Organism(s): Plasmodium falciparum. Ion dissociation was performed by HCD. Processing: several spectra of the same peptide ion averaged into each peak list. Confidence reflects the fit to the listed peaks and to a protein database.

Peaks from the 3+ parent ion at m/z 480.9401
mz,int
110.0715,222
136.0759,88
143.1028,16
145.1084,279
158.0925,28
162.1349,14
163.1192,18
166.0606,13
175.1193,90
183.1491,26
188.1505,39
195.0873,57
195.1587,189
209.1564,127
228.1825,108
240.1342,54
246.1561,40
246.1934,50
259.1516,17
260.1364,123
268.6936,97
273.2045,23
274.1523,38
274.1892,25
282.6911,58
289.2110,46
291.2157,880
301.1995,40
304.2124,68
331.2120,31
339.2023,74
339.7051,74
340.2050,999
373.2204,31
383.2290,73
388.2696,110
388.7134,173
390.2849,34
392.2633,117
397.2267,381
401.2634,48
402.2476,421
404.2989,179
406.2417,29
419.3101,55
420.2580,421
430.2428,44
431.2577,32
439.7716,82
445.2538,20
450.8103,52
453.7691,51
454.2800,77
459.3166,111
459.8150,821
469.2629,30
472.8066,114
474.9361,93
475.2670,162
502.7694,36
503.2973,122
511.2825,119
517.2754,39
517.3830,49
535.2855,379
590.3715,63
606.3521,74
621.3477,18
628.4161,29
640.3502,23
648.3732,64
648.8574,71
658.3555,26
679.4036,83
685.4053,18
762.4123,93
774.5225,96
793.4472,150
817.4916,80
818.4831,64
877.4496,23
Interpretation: (+144.10)-K(+144.10)FDNIDEK(+144.10) [near certain, 99%]
Monoisotopic mass: 1439.7986 Da
Residues whose order the peaks leave open: none
Identified fragments: 145.1084 (cleaved tag); 209.1564 (b1++); 273.2045 (y1-H2O); 274.1892 (y1-NH3); 282.6911 (b2++); 291.2157 (y1); 340.2050 (b3++); 388.7134 (b4-NH3++); 397.2267 (b4++); 402.2476 (y2-H2O); 420.2580 (y2); 445.2538 (b5-NH3++); 453.7691 (b5++); 474.9361 (prec-H2O+++); 475.2670 (prec-NH3+++); 502.7694 (b6-NH3++); 511.2825 (b6++); 517.2754 (y3-H2O); 535.2855 (y3); 648.3732 (y4); 679.4036 (b3); 762.4123 (y5); 793.4472 (b4)